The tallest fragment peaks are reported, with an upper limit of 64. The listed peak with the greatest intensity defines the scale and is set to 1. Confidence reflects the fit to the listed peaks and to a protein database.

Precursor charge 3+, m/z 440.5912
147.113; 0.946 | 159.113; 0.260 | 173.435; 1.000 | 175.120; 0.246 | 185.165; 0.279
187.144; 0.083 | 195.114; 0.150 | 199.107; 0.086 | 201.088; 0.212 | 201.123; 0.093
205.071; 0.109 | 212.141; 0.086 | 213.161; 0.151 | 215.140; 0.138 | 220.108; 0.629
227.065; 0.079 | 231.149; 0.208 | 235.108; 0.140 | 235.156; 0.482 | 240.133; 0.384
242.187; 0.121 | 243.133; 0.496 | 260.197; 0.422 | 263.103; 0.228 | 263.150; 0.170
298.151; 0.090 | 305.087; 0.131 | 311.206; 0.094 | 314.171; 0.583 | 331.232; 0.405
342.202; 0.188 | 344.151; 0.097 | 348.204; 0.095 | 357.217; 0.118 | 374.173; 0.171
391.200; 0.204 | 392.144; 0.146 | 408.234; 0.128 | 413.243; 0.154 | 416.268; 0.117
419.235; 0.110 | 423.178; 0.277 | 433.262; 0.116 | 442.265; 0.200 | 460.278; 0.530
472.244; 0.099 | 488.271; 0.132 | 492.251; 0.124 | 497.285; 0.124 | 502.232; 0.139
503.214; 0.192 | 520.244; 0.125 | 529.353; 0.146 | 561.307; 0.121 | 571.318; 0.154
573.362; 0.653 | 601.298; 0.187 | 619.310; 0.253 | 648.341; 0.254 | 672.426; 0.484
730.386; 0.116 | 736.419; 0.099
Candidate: KFDEKVIEALK (confident, 99%)
PTMs: none | Formula: C61H102N14O18 | Calculated mass: 1318.7497 Da | Precursor mass error: +1.6 ppm | Share of listed intensity explained: 43% | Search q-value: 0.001 | Protein match: Selenocysteine-specific elongation factor (selB, Q182I0) | Precursor neutral mass: 1318.752 Da
Marked peaks: 147.11: y1 | 573.36: y5 | 314.17: IEA internal | 460.28: y4 | 672.43: y6 | 260.20: y2 | 331.23: y3 | 648.34: b5 | 391.20: b3 | 442.27: y4-H2O | 503.21: b4-NH3 | 342.20: VIE internal | 374.17: b3-NH3 | 413.24: VIEA internal | 392.14: FDE internal | 502.23: b4-H2O | 520.24: b4 | 242.19: y2-H2O | 357.22: EKV internal | 730.39: b6-NH3 | 472.24: DEKV internal

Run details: The sample was sourced from Clostridioides difficile 630. Bait RNAs coupled to adaptor-biotin streptavidin Dynabeads M-270; lysate applied, washed, eluted with LDS sample buffer; LC-MS/MS on Orbitrap Fusion. Conditions of this sample: strain: 630; material: cell lysate; extract: RNA-bait pull-down eluate (streptavidin beads). The protease here was trypsin. The instrument was Orbitrap Fusion, and the fragmentation method was HCD.